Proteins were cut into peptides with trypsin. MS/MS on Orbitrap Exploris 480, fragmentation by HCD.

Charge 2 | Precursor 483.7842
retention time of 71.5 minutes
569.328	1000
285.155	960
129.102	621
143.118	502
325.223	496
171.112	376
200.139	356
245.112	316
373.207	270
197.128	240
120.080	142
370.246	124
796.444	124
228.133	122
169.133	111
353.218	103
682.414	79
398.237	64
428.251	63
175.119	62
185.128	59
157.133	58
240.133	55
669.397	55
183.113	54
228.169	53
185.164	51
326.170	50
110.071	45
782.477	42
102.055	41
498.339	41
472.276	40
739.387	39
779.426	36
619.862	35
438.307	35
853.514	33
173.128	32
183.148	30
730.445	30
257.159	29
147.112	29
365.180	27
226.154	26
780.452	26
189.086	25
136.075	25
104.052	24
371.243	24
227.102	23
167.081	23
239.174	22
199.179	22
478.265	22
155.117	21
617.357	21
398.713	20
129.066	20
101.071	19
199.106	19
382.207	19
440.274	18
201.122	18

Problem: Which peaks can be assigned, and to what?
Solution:
- 102.055: imm. E
- 143.118: a2
- 169.133: internal PV-28
- 171.112: b2
- 197.128: internal PV
- 200.139: internal LN-28
- 226.154: internal KP
- 227.102: y2-18
- 228.133: internal LN
- 228.169: internal VK
- 245.112: y2
- 257.159: a3
- 285.155: b3
- 325.223: internal PVK
- 353.218: b7-17^2+
- 370.246: a4
- 373.207: y3
- 398.237: b4
- 438.307: internal IPVK
- 472.276: y4
- 478.265: b5-17
- 569.328: y5
- 682.414: y6
- 779.426: y7-17

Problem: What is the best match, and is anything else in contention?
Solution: GLNIPVKPE
Confidence: firm, 99%

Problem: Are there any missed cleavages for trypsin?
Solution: Zero missed sites.

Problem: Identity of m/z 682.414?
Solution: The annotation at m/z 682.414 is y6, which stands for the last 6 residues (IPVKPE), charge 1+.

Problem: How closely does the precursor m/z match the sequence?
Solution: By calculation the m/z is 483.7846, which means an error of -0.8 ppm.